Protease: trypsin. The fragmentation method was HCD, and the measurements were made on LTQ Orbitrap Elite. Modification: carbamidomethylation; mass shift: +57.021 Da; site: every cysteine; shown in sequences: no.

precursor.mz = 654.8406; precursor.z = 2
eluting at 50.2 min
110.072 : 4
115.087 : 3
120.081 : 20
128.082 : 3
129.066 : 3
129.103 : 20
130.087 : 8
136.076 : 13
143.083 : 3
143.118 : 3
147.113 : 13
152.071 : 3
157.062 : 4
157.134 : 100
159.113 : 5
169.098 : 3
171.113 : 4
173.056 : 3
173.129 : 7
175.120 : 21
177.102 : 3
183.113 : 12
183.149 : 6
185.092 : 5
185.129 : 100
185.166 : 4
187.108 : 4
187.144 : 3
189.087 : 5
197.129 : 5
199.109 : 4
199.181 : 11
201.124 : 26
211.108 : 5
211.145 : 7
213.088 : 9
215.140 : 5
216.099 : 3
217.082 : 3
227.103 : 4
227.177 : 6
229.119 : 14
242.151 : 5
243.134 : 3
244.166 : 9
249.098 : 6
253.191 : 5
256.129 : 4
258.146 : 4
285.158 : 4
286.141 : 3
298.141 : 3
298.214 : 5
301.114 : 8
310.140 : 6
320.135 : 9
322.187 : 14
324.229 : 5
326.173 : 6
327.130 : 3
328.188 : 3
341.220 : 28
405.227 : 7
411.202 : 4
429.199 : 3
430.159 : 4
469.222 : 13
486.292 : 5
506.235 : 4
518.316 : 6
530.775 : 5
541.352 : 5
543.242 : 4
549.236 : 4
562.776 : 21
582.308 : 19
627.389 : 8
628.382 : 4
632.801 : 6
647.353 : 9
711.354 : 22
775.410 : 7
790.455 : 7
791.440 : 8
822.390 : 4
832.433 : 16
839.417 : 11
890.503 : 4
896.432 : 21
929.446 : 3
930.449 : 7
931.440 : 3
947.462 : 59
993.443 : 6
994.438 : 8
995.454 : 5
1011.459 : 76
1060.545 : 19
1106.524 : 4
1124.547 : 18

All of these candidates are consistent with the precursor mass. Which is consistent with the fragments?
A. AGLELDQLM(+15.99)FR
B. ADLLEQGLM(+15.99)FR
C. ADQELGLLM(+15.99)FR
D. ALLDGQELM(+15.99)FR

Answer: D

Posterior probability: 99%
Identified fragments: b_2+ = 185.13; a_2+ = 157.13; y_8+ = 1011.46; y_8-CH4SO+ = 947.46; int LD-CO = 201.12; y_5+ = 711.35; y_1+ = 175.12; y_7+ = 896.43; y_9++ = 562.78; imm. F = 120.08; y_9-CH4SO+ = 1060.55; y_4+ = 582.31; y_9+ = 1124.55; y_7-CH4SO+ = 832.43; y_2+ = 322.19; int LD = 229.12; y_3+ = 469.22; y_6+ = 839.42; int LL-CO = 199.18; y_5-CH4SO+ = 647.35; int DGQ = 301.11; y_8-NH3+ = 994.44; y_6-CH4SO+ = 775.41; y_3-CH4SO+ = 405.23; y_8-H2O+ = 993.44; int LL = 227.18; int EL-CO = 215.14; y_9-CH4SO++ = 530.78; b_3+ = 298.21; y_9-H2O+ = 1106.52; y_8++ = 506.24; y_6-H2O++ = 411.20; y_6-NH3+ = 822.39; int DGQE = 430.16; int LDG = 286.14; int EL = 243.13; int DG = 173.06